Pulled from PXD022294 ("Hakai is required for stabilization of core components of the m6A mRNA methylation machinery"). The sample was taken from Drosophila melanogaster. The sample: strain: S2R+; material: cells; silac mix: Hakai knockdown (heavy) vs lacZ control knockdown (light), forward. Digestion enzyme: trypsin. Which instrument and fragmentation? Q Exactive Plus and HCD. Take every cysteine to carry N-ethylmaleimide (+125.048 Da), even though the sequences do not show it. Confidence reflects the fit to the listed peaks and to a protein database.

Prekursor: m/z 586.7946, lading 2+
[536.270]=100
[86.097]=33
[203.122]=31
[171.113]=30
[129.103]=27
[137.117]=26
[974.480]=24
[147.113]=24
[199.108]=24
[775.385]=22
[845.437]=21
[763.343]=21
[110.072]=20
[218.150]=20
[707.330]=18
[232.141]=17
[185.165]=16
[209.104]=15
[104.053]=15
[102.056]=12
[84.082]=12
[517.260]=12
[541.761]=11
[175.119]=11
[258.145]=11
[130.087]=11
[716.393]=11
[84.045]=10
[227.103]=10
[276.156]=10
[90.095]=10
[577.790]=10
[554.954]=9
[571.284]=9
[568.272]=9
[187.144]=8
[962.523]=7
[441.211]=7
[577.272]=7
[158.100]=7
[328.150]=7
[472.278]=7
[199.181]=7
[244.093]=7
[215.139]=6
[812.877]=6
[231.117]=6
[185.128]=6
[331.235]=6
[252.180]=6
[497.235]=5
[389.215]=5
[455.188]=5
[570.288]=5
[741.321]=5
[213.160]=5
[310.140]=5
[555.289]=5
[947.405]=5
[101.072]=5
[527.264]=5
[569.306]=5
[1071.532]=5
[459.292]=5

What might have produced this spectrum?
TPEEEQQLAK
Probability correct: 99%

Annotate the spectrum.
y1 +K at 147.113; y2 +A at 218.150; y3 +L at 331.235; y4 +Q at 459.292; y6 +EQ at 716.393; y7 +E at 845.437; y8 +E at 974.480; y9 +P at 1071.532; y9²⁺ at 536.270; b2 +TP at 199.108; b3 +E at 328.150; y1-H2O at 129.103; y1-NH3 at 130.087; y9-H2O²⁺ at 527.264; b3-H2O at 310.140; a2 at 171.113; parent-H2O²⁺ at 577.790; internal-LA at 185.128; internal-PE at 227.103; immonium E-H2O at 84.045; immonium K-NH3 at 84.082; immonium L/I at 86.097; immonium Q at 101.072; immonium E at 102.056

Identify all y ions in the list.
y1, y2, y3, y4, y6, y7, y8 and y9.

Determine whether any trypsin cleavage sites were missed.
Zero missed sites.

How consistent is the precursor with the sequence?
Compared with the calculated m/z (586.7933), the error amounts to +2.2 ppm.

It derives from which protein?
Uncharacterized protein, isoform B (Dmel\CG11710, Q9VRA1), residues 161 to 170.